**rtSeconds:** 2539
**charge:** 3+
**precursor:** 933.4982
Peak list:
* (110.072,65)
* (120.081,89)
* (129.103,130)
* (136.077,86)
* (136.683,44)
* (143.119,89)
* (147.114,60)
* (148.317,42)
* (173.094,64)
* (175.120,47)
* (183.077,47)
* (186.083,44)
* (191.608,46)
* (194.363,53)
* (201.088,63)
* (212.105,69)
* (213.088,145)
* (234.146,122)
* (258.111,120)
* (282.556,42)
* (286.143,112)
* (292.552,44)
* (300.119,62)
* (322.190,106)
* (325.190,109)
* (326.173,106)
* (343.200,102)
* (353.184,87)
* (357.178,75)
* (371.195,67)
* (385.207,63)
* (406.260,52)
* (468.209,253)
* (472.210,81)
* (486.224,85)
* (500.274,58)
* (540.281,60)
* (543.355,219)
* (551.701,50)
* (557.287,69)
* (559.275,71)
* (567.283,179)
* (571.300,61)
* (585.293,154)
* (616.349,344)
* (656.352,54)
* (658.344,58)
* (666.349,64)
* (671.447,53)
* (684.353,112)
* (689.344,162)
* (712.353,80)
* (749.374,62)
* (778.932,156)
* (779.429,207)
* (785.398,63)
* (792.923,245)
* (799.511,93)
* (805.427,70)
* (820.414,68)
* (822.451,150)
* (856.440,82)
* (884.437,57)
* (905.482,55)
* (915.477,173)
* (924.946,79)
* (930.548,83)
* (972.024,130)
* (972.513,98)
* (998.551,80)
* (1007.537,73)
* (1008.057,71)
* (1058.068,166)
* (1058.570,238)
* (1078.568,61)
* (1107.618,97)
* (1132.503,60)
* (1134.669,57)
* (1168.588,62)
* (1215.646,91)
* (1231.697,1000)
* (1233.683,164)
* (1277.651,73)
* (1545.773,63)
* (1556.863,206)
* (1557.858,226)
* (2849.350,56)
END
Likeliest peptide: EAGIDVVTALN(deam)ASPDIPGFMGAKPIVSK (strong, 95%)
Chemical formula: C125H204N30O40S | Share of listed intensity explained: 66% | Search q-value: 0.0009 | Protein: Pyridine nucleotide-disulfide oxidoreductase (C3Y92_12115, A0A4P6HL50) | Precursor neutral mass: 2797.473 Da | Stretches of unproven order: E1-A2, N11-A12, P14-I16, P17-F19, G21-A22, P24-V26
Fragment ions: 1231.697 -> y12, 616.349 -> y12 2+, 468.209 -> b5-H2O, 1058.570 -> y21 2+ isotope, 1557.858 -> y15 isotope, 543.355 -> y5, 779.429 -> y15 2+ isotope, 1556.863 -> y15, 567.283 -> b6-H2O, 915.477 -> y18 2+, 1058.068 -> y21 2+, 778.932 -> y15 2+, 585.293 -> b6, 822.451 -> y16 2+, 213.088 -> int. PD, 129.103 -> y1-H2O, 972.024 -> y19 2+, 234.146 -> y2, 258.111 -> b3, 684.353 -> b7, 286.143 -> int. GID, 326.173 -> int. PDI, 343.200 -> a4, 1107.618 -> y22 2+, 799.511 -> y8, 120.081 -> Imm-F, 353.184 -> b4-H2O, 486.224 -> b5, 930.548 -> y9, 856.440 -> b9, 998.551 -> y20-H2O 2+, 357.178 -> int. AGID, 1007.537 -> y20 2+, 371.195 -> b4, 666.349 -> b7-H2O, 173.094 -> a2, 201.088 -> b2, 785.398 -> b8, 1168.588 -> b24-NH3 2+, 300.119 -> int. SPD, 147.114 -> y1, 671.447 -> y6, 183.077 -> b2-H2O

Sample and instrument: Mid-exponential cells pelleted, sonicated, reduced (DTT), urea-denatured, acrylamide-alkylated, protein aggregation capture on magnetic beads, on-bead trypsin digestion, C8 cleanup; label-free nLC-MS/MS on Orbitrap Exploris 480. Conditions of this sample: material: cells; genotype: wild type; treatment: electron donor: methanol; dose: 20 mM; medium: sulfate basal medium with cobalt and vitamin B12; time: mid-exponential phase. Protease used: trypsin. Which instrument and fragmentation? Orbitrap Exploris 480 and HCD.